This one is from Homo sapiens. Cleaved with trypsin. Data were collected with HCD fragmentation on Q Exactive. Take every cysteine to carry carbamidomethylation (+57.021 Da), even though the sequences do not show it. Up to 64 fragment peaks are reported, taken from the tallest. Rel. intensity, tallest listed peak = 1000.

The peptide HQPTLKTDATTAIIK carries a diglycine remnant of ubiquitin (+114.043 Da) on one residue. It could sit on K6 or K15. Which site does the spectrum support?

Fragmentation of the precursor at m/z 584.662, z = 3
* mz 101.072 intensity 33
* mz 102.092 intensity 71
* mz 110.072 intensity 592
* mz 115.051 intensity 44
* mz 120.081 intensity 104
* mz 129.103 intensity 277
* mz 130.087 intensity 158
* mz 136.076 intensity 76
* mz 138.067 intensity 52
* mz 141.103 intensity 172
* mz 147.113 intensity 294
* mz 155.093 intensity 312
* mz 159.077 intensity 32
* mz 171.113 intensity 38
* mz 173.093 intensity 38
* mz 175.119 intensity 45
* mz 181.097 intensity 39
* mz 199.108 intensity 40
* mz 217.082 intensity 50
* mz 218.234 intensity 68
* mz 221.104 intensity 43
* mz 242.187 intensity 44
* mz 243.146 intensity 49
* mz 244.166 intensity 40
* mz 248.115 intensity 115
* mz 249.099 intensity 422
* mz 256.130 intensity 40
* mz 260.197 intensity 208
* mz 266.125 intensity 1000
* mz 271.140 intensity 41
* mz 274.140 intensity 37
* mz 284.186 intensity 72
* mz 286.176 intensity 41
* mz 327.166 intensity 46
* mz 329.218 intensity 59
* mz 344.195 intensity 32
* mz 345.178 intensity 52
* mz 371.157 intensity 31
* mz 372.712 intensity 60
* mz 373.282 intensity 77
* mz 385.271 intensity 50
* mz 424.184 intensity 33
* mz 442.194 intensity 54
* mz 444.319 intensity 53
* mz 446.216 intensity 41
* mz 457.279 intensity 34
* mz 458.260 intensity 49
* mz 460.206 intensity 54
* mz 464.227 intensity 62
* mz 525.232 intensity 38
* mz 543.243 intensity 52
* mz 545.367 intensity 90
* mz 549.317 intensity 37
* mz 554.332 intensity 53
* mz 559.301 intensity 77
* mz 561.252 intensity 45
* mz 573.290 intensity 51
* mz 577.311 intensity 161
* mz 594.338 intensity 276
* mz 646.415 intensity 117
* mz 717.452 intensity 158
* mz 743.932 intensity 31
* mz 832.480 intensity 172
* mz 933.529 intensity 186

ion(s): y1 at 147.113, y2 at 260.197 and y9 at 933.529 | fits: K6 | does not fit: K15. It sits on K6: HQPTLK(gg)TDATTAIIK.

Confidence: high, 99%
Interpreted peaks:
101.072 → imm(Q)
110.072 → imm(H)
129.103 → y1-H2O
130.087 → y1-NH3
147.113 → y1
171.113 → internal-PT-CO
173.093 → internal-AT
181.097 → internal-PT-H2O
199.108 → internal-PT
217.082 → internal-TD
242.187 → y2-H2O
248.115 → b2-H2O
249.099 → b2-NH3
256.130 → internal-ATT-H2O
260.197 → y2
266.125 → b2
274.140 → internal-ATT
286.176 → internal-TAI
327.166 → internal-QPT
344.195 → internal-K(gg)T
345.178 → internal-ATTA
373.282 → y3
444.319 → y4
446.216 → b4-H2O
457.279 → internal-TLK(gg)
458.260 → y9-H2O²⁺
464.227 → b4
545.367 → y5
549.317 → a5
554.332 → internal-PTLK(gg)
559.301 → b5-H2O
577.311 → b5
646.415 → y6
717.452 → y7
743.932 → y13²⁺
832.480 → y8
933.529 → y9